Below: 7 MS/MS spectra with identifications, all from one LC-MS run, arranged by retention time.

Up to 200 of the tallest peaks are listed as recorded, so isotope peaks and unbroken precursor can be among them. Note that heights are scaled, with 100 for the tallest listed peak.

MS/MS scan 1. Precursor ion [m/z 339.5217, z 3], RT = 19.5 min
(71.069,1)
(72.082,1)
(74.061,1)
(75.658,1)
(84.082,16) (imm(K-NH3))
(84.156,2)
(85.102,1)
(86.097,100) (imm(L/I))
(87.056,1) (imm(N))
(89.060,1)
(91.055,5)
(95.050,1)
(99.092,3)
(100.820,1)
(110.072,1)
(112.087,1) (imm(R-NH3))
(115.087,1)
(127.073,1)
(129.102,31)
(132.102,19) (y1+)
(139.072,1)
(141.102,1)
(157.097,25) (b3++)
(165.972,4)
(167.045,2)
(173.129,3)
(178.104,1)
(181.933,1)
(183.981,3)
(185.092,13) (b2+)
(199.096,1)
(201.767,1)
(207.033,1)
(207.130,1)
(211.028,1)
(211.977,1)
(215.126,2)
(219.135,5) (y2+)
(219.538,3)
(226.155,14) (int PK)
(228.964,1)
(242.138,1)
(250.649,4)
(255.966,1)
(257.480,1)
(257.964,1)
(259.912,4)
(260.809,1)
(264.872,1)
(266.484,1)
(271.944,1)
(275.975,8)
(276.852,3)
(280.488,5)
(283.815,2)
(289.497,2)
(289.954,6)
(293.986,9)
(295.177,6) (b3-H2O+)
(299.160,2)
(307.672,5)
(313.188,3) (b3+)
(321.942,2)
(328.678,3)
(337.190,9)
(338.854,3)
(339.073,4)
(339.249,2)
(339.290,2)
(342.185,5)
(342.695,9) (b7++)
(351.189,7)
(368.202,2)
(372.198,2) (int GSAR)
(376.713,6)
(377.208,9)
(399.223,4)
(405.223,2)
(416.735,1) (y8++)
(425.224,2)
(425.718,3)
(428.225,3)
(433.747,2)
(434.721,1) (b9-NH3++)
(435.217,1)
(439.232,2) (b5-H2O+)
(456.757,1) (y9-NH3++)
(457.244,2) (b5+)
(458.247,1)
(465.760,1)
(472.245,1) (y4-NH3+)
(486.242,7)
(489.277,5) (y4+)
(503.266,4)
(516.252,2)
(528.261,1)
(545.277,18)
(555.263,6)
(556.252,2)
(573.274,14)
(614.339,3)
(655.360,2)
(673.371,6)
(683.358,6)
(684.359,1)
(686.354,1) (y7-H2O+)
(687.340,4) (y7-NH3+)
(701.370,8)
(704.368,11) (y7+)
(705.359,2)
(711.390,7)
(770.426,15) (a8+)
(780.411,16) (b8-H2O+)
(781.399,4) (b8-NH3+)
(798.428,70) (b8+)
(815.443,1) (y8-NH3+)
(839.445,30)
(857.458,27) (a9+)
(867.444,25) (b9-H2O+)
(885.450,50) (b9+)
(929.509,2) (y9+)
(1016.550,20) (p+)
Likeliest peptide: SPKGSARNSL [very high]
Mass error: +2.2 ppm

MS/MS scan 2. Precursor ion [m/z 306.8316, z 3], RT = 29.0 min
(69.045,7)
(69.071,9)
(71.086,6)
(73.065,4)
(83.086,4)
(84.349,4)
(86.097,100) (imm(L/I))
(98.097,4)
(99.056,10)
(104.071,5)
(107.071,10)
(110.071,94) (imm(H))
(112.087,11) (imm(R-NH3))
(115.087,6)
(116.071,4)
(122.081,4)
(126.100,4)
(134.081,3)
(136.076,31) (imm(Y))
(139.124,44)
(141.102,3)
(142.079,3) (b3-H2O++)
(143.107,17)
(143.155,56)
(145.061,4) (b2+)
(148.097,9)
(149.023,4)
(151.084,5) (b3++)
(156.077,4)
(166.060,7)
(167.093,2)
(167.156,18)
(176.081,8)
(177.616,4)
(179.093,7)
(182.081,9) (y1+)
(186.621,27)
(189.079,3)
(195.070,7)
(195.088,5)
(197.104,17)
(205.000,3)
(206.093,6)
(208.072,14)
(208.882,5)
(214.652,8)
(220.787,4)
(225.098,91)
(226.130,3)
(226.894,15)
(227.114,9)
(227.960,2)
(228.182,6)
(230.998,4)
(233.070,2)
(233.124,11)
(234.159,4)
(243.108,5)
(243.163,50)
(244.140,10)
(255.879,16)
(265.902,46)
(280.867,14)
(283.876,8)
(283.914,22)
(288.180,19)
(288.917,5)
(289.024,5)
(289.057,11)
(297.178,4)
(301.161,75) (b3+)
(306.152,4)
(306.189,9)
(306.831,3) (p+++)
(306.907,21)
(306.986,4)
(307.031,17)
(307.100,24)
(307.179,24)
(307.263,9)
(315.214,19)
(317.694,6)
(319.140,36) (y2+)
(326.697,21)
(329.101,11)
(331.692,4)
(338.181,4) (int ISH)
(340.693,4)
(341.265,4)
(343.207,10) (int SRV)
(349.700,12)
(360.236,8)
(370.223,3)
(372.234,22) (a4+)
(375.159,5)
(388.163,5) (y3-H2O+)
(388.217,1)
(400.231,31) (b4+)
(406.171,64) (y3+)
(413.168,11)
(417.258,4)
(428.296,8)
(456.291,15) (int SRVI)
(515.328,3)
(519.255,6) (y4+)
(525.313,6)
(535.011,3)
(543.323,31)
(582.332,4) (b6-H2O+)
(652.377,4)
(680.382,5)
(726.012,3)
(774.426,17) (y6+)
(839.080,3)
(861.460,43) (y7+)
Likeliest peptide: GSRVISHY [very high]
Mass error: +1.1 ppm

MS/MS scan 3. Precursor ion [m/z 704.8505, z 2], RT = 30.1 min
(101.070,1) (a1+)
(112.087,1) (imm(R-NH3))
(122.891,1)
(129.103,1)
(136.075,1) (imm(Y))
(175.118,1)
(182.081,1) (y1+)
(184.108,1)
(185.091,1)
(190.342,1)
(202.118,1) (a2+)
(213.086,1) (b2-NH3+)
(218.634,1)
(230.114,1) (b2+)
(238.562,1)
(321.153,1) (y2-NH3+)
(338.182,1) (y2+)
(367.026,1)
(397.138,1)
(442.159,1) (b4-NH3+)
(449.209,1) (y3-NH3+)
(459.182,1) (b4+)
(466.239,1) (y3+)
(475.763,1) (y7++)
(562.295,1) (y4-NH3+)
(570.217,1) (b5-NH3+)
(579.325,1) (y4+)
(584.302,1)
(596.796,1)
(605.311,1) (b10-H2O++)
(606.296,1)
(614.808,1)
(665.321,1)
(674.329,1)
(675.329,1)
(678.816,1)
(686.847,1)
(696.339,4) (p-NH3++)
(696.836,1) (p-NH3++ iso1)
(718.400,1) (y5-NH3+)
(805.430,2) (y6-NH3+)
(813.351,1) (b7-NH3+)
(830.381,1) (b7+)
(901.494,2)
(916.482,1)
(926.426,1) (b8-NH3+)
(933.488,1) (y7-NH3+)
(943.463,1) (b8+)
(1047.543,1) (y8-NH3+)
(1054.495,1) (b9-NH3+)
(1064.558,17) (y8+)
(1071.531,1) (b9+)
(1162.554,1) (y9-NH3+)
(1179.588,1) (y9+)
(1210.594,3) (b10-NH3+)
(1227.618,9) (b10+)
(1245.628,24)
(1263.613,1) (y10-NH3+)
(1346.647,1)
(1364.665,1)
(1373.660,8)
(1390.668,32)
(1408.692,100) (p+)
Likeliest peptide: QTDNQSRLQRY [high]
Mass error: +0.7 ppm

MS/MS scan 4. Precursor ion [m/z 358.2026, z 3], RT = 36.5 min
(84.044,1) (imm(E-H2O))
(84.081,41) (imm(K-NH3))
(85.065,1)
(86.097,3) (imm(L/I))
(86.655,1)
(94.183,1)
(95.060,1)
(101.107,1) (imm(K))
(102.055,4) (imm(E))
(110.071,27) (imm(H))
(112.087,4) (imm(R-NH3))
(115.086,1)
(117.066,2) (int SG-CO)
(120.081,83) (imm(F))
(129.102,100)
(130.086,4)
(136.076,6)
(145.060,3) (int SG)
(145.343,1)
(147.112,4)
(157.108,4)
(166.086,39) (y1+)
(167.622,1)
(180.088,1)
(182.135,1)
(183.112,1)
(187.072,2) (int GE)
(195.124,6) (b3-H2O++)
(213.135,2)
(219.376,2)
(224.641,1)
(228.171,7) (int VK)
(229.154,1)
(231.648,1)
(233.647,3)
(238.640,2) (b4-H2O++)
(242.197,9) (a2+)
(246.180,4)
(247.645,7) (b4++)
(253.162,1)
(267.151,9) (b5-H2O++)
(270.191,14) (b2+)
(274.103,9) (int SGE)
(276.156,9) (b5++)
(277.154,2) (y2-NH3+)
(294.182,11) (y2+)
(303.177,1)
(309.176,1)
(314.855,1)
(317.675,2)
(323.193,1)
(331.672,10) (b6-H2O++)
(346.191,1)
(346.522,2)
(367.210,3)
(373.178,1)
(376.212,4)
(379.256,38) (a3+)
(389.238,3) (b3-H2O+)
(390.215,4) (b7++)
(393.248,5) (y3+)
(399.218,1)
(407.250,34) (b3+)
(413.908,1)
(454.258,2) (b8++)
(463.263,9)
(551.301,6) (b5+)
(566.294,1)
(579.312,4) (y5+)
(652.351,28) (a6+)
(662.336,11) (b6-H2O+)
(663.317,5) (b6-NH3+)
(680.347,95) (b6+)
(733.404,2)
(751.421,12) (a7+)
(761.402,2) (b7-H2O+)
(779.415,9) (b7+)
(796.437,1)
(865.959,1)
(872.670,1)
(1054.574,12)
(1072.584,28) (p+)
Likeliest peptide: RLHSGEVKF [very high]
Mass error: +3.2 ppm

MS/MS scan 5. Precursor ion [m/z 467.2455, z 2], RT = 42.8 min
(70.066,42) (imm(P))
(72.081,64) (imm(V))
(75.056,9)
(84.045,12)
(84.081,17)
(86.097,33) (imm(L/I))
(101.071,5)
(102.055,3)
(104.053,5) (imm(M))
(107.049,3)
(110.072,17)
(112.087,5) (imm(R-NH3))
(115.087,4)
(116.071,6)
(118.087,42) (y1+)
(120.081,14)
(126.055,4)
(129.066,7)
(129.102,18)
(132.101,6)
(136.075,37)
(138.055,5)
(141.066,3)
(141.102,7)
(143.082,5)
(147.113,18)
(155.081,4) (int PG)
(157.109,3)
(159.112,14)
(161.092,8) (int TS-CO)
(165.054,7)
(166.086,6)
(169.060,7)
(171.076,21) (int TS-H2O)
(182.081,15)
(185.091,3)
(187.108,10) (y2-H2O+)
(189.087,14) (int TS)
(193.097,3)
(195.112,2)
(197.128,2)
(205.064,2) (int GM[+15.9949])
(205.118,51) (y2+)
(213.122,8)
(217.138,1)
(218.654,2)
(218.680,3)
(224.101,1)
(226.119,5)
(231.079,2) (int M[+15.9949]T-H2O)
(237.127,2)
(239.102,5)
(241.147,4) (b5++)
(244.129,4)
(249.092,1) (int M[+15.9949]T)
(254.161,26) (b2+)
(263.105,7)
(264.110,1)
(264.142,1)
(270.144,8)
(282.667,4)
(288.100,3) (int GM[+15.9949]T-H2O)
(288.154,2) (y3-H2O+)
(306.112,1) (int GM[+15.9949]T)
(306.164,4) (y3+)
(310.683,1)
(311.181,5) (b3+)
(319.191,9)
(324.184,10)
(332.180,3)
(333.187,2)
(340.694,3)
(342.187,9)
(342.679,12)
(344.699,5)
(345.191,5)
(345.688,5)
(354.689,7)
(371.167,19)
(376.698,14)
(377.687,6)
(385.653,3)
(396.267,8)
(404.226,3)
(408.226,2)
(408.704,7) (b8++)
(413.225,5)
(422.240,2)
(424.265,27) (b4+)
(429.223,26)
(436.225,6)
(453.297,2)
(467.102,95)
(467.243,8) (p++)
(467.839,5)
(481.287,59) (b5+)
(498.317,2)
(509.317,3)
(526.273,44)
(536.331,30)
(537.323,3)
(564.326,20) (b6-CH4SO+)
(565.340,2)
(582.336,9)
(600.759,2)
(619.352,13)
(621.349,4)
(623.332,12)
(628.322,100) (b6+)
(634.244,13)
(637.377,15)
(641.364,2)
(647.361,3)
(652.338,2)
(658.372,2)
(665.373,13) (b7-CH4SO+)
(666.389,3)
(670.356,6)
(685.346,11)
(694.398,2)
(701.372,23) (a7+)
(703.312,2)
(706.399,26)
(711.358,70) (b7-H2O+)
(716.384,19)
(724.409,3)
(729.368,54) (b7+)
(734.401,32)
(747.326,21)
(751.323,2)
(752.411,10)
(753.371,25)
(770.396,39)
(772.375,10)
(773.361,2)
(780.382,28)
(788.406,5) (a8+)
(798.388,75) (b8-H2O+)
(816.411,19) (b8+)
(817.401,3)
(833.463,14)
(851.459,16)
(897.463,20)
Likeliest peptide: RPGLGM[+15.9949]TSV [very high]
Mass error: +1.6 ppm

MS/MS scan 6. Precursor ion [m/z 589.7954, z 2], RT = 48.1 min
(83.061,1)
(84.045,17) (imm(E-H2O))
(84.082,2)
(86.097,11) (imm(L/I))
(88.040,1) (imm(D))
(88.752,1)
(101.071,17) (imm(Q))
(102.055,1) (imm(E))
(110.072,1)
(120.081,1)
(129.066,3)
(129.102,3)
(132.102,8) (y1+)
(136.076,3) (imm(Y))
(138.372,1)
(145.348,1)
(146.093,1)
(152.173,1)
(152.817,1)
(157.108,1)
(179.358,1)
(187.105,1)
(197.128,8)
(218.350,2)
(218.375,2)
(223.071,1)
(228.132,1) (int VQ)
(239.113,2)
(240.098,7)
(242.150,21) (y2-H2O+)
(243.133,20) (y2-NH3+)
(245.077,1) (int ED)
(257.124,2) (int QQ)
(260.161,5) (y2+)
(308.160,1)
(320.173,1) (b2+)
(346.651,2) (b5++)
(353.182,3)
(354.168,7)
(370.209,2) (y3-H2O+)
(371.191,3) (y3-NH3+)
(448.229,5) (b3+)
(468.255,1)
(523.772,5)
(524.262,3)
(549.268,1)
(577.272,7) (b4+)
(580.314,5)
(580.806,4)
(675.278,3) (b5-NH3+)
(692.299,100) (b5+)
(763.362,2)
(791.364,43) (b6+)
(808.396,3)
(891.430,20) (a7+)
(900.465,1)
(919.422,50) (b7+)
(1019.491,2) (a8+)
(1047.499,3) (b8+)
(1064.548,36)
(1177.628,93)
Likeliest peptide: RYQEDVQQL [very high]
Mass error: +3.0 ppm

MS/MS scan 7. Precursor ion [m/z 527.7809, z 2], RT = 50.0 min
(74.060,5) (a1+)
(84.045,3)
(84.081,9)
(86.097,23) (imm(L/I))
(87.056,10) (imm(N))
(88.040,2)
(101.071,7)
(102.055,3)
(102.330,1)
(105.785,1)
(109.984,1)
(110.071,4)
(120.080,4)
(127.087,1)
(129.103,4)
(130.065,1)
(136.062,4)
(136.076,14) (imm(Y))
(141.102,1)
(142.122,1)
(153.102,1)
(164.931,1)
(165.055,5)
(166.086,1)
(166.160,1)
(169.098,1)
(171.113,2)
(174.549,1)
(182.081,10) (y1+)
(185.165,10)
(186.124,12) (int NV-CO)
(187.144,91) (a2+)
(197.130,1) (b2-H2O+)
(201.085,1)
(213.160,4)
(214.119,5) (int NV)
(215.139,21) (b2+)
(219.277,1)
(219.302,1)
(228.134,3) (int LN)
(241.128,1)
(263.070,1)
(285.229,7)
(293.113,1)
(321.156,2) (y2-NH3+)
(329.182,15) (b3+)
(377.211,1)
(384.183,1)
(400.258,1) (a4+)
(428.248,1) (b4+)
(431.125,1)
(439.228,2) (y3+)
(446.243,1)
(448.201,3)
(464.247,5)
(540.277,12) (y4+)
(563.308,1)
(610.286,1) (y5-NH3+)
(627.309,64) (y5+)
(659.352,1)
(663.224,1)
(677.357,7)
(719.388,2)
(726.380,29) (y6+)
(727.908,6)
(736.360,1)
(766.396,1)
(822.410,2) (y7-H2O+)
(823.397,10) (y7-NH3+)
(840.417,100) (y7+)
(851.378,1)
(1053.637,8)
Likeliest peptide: TLNVSTTRY [very high]
Mass error: +1.7 ppm

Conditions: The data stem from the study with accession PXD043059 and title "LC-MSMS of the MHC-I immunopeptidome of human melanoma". organism=Homo sapiens. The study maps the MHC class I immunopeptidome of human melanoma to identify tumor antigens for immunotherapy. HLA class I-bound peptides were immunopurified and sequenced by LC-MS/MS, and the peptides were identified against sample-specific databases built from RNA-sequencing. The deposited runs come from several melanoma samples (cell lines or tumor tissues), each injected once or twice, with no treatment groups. Sample conditions: extract: MHC class I immunoprecipitated peptides. The workflow contained no protease digestion step. Which instrument? orbitrap.